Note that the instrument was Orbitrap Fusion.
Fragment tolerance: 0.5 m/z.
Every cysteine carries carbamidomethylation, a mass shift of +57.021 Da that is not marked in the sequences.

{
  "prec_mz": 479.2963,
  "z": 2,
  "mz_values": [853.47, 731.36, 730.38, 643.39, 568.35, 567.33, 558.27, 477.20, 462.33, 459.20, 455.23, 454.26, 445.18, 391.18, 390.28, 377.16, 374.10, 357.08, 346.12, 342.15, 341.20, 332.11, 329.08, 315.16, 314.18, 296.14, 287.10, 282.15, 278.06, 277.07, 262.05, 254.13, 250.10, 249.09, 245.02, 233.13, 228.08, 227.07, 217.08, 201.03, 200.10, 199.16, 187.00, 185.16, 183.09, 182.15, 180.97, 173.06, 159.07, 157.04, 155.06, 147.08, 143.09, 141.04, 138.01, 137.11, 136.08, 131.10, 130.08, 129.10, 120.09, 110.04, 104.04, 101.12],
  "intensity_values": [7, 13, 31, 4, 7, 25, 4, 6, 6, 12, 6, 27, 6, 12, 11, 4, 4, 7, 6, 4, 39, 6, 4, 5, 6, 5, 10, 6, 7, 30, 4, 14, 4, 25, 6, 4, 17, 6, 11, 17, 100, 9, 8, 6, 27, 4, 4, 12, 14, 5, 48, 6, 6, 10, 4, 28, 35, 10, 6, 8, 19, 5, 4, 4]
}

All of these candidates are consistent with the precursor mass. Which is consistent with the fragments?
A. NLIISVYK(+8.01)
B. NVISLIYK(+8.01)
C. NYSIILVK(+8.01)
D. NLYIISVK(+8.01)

D
Matched ions (b and y): 5 for A, 1 for B, 4 for C and 8 for D.

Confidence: 0.99
Matched peaks:
mz,ion
200.10,a(2)
155.06,y(1)
341.20,y(3)
136.08,immonium Y
730.38,y(6)
454.26,y(4)
567.33,y(5)
228.08,b(2)
254.13,y(2)
731.36,y(6) 13C
391.18,b(3)
568.35,y(5) 13C
455.23,y(4) 13C
374.10,b(3)-17